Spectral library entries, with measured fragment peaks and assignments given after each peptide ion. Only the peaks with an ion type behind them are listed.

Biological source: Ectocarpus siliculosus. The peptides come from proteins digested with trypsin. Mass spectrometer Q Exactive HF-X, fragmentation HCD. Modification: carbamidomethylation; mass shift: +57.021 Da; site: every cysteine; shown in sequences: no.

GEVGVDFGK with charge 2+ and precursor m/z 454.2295
72.081 = 100 = imm V
84.045 = 12 = imm E-H2O
84.081 = 45 = imm K-NH3
88.040 = 7 = imm D
102.055 = 15 = imm E
120.081 = 25 = imm F
129.102 = 78 = y1-H2O
130.086 = 31 = y1-NH3
147.113 = 43 = y1
159.077 = 43 = a2
186.124 = 17 = y2-H2O
187.071 = 49 = b2
187.108 = 8 = y2-NH3
204.134 = 59 = y2
272.125 = 7 = int(GVD)
351.202 = 17 = y3
466.229 = 12 = y4
565.300 = 6 = y5
622.319 = 31 = y6
721.390 = 10 = y7
Probability correct: 99%

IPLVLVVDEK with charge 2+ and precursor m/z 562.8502
84.045 = 7 = imm E-H2O
84.081 = 27 = imm K-NH3
86.097 = 100 = imm L/I
102.055 = 9 = imm E
129.102 = 35 = y1-H2O
130.086 = 13 = y1-NH3
147.113 = 29 = y1
183.149 = 75 = a2
185.165 = 10 = int(LV-CO)
211.144 = 88 = b2
213.160 = 12 = int(LV)
258.144 = 23 = y2-H2O
276.155 = 34 = y2
310.212 = 30 = int(PLV)
312.229 = 4 = int(VLV)
324.226 = 12 = b3
391.182 = 13 = y3
395.301 = 8 = a4
423.295 = 19 = b4
490.250 = 19 = y4
506.307 = 54 = y9(2+)
522.364 = 10 = int(PLVLV)
589.318 = 20 = y5
702.403 = 38 = y6
801.470 = 46 = y7
914.552 = 28 = y8
1011.605 = 14 = y9
Probability correct: 99%

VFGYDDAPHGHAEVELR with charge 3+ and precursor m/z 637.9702
136.076 = 43 = imm Y
175.120 = 41 = y1
219.150 = 100 = a2
235.119 = 11 = int(PH)
247.144 = 28 = b2
288.203 = 34 = y2
304.167 = 13 = b3
524.273 = 19 = y9(2+)
563.794 = 19 = y10-H2O(2+)
572.798 = 51 = y10(2+)
608.317 = 29 = y11(2+)
645.354 = 14 = y5
665.835 = 26 = y12(2+)
716.396 = 23 = y6
723.344 = 34 = y13(2+)
804.875 = 19 = y14(2+)
833.385 = 94 = y15(2+)
853.455 = 17 = y7
906.922 = 25 = y16(2+)
910.477 = 36 = y8
1047.527 = 13 = y9
1144.589 = 28 = y10
Probability correct: 99%